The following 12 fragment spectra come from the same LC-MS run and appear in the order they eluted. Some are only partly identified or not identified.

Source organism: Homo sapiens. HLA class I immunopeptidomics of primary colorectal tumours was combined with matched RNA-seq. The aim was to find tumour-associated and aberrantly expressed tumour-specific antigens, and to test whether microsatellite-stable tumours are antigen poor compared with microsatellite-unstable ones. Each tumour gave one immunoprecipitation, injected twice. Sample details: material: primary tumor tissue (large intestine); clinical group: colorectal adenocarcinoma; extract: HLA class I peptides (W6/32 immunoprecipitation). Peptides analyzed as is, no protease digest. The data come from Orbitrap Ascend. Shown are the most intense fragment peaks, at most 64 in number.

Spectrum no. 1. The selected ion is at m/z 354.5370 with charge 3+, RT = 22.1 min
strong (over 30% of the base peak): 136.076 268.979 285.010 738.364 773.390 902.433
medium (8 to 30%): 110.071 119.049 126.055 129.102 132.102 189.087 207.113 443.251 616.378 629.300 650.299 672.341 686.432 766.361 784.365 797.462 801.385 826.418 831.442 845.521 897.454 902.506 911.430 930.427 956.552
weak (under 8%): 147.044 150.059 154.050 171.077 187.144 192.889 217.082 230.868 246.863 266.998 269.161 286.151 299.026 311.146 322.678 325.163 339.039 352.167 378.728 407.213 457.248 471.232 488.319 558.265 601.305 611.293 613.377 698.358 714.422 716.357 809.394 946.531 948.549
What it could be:
  SETKQRTVL - probable
Fragment ions:
132.10,y1
189.09,a2
217.08,b2
407.21,b7-H2O++
488.32,y4
616.38,y5
845.52,y7
956.55,y8-H2O

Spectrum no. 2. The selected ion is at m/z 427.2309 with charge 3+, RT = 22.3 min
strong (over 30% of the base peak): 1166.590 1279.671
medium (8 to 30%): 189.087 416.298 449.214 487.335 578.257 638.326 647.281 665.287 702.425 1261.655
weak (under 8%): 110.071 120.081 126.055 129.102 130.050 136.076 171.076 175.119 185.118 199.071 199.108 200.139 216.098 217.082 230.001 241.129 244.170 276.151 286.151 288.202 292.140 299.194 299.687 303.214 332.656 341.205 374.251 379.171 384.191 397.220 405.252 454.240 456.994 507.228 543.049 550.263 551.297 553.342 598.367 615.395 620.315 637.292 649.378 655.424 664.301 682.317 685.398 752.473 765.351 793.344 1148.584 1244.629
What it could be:
  REYESQAKRL - secure
Fragment ions:
136.08,immonium Y
200.14,y3-NH3++
244.17,y4++
286.15,b2
288.20,y2
299.69,y5-NH3++
416.30,y3
449.21,b3
487.34,y4
550.26,a4
578.26,b4
598.37,y5-NH3
615.40,y5
637.29,a5
647.28,b5-H2O
665.29,b5
685.40,y6-NH3
702.43,y6
765.35,a6
793.34,b6
1148.58,b9
1279.67,p

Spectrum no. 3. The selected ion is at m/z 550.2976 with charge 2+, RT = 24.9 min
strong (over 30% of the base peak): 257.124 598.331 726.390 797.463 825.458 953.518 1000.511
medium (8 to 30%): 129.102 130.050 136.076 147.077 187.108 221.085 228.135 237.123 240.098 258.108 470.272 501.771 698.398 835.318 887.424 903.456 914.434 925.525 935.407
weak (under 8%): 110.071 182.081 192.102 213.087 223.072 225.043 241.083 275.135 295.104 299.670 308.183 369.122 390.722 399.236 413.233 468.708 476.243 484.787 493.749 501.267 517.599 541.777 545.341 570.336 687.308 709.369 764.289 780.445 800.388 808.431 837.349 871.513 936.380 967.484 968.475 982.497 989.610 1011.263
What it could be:
  RELAQQVQQ - secure
Fragment ions:
130.05,y1-NH3
147.08,y1
228.14,int QV
257.12,y2-H2O
258.11,y2-NH3
275.14,y2
299.67,b5++
399.24,b3
413.23,b7++
470.27,b4
570.34,a5
598.33,b5
698.40,a6
709.37,b6-NH3
726.39,b6
797.46,a7
808.43,b7-NH3
825.46,b7
925.53,a8
953.52,b8

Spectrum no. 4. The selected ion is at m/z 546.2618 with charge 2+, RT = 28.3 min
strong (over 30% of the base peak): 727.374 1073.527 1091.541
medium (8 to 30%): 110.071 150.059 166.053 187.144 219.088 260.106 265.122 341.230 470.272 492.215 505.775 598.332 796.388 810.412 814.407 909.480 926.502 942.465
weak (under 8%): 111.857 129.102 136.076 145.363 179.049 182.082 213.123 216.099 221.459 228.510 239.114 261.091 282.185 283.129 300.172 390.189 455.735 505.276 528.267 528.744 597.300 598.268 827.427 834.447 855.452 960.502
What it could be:
  RAIEQESQM - secure
Fragment ions:
150.06,y1
260.11,y2-H2O
261.09,y2-NH3
341.23,b3
470.27,b4
598.33,b5
727.37,b6
814.41,b7
942.47,b8

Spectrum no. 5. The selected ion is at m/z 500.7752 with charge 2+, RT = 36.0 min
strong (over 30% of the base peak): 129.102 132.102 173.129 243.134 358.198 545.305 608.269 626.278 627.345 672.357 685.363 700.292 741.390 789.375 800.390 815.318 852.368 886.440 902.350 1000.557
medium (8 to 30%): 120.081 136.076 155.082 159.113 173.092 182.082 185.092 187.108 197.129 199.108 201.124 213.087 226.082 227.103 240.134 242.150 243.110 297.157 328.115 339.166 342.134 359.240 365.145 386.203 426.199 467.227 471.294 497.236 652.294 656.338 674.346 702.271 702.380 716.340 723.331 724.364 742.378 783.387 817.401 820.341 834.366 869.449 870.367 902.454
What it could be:
  KEQIQNQL - probable
Fragment ions:
132.10,y1
240.13,b2-H2O
242.15,y2-H2O
243.13,y2-NH3
386.20,b3
627.35,b5
724.36,b6-NH3
741.39,b6
869.45,b7
Probable co-eluting peptide: DPDEGEARL (2+, m/z 501.23): b2 213.09, b3 328.12, y3 359.24, y5 545.31, y6 674.35, y7 789.38

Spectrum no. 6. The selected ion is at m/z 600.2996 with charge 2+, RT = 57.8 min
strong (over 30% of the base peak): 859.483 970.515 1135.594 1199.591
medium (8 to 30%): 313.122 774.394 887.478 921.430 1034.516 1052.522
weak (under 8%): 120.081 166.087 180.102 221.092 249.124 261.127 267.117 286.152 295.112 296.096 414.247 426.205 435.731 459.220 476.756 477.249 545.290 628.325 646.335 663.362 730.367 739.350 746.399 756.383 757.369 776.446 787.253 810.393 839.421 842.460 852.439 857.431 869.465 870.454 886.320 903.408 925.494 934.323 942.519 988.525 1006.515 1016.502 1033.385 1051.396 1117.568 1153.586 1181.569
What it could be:
  REKMTQIM[Oxidation]F - secure
Fragment ions:
120.08,immonium F
166.09,y1
249.12,y2-CH4SO
286.15,b2
295.11,y2-H2O
313.12,y2
414.25,b3
426.21,y3
435.73,b7-NH3++
545.29,b4
628.33,b5-H2O
646.34,b5
746.40,a6
756.38,b6-H2O
757.37,b6-NH3
774.39,b6
859.48,a7
869.47,b7-H2O
870.45,b7-NH3
887.48,b7
970.52,b8-CH4SO
1006.52,a8
1016.50,b8-H2O
1034.52,b8
1199.59,p

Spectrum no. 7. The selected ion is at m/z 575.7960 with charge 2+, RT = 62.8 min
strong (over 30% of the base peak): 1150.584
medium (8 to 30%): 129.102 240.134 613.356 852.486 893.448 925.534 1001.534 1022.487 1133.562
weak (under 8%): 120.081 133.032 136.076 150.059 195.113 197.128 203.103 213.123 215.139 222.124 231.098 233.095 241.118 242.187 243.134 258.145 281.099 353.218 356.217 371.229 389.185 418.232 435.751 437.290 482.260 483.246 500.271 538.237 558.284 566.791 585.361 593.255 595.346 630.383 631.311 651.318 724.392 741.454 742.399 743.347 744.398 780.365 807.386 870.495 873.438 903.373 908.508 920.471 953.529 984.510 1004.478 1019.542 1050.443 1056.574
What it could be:
  KELEIKEMM - secure
Fragment ions:
150.06,y1
240.13,b2-H2O
241.12,b2-NH3
258.15,b2
281.10,y2
353.22,b3-H2O
356.22,int LEI
371.23,b3
389.19,int KEM
435.75,b7++
482.26,b4-H2O
483.25,b4-NH3
500.27,b4
538.24,y4
566.79,p-H2O++
585.36,a5
595.35,b5-H2O
613.36,b5
651.32,y5
741.45,b6
780.37,y6
852.49,b7-H2O
870.50,b7
893.45,y7
984.51,b8-NH3
1001.53,b8
1004.48,y8-H2O
1022.49,y8
1150.58,p

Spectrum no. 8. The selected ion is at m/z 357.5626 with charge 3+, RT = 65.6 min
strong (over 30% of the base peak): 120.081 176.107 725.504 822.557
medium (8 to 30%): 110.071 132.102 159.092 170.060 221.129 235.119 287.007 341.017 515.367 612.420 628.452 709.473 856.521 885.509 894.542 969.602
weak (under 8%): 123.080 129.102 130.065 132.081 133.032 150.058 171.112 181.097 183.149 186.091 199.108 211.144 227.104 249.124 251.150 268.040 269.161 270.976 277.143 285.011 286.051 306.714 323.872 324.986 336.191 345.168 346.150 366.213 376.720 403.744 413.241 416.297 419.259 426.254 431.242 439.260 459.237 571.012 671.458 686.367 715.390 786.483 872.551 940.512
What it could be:
  FTPPIVKRL - secure
Fragment ions:
120.08,immonium F
132.10,y1
171.11,int TP-CO
181.10,int TP-H2O
183.15,int PI-CO
199.11,int TP
211.14,int PI
221.13,a2
249.12,b2
416.30,y3
515.37,y4
628.45,y5
725.50,y6
822.56,y7

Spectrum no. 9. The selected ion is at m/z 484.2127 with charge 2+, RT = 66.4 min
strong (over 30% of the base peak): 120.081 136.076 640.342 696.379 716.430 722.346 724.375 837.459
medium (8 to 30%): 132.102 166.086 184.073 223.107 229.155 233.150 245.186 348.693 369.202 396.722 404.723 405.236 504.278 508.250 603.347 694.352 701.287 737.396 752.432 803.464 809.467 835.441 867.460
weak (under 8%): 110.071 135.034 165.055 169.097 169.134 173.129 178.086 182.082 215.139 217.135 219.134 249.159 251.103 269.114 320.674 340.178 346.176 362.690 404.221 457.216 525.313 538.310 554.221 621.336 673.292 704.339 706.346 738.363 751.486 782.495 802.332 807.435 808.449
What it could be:
  TAHEDFTF - probable
Fragment ions:
110.07,immonium H
120.08,immonium F
166.09,y1
554.22,b5
673.29,a6
701.29,b6
802.33,b7

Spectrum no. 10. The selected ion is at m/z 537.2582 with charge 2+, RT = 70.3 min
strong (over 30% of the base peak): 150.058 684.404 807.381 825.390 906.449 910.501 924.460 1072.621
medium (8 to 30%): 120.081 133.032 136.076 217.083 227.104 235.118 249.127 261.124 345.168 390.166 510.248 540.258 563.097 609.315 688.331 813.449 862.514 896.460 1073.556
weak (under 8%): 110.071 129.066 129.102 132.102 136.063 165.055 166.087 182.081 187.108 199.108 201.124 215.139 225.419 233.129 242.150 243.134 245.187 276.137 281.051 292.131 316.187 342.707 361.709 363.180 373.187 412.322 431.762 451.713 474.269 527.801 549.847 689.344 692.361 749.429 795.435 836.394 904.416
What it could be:
  HPQFVTDVM - secure
Fragment ions:
110.07,immonium H
120.08,immonium F
150.06,y1
201.12,int VT
217.08,int TD
235.12,b2
249.13,y2
276.14,int QF
345.17,b3-H2O
363.18,b3
373.19,int PQF
510.25,b4
609.32,b5
688.33,int PQFVTD
807.38,b7-H2O
825.39,b7
896.46,a8
906.45,b8-H2O
924.46,b8

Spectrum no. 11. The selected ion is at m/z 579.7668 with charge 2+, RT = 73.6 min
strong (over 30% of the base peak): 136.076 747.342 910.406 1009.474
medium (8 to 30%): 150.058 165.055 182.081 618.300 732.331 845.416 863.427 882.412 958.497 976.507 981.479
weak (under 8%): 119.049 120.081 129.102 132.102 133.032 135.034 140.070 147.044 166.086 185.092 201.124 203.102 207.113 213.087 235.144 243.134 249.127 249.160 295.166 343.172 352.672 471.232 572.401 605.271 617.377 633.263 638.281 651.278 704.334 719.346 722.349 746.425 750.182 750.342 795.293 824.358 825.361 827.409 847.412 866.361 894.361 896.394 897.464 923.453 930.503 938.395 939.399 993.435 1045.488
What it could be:
  RADQFEYVM - secure
Fragment ions:
120.08,immonium F
136.08,immonium Y
150.06,y1
249.13,y2
343.17,b3
471.23,b4
618.30,b5
719.35,a6
747.34,b6
882.41,a7
910.41,b7
981.48,a8
1009.47,b8

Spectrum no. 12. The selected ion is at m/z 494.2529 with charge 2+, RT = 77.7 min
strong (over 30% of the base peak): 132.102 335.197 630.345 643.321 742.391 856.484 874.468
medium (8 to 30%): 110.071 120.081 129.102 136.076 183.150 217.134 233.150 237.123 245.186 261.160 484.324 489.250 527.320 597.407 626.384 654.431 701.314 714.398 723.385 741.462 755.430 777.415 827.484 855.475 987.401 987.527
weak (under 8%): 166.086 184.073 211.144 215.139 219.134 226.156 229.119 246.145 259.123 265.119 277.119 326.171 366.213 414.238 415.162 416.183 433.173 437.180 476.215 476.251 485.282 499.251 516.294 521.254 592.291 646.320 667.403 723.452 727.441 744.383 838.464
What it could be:
  TYAKGFGML - favoured
Fragment ions:
120.08,immonium F
132.10,y1
136.08,immonium Y
237.12,a2
265.12,b2
723.39,y7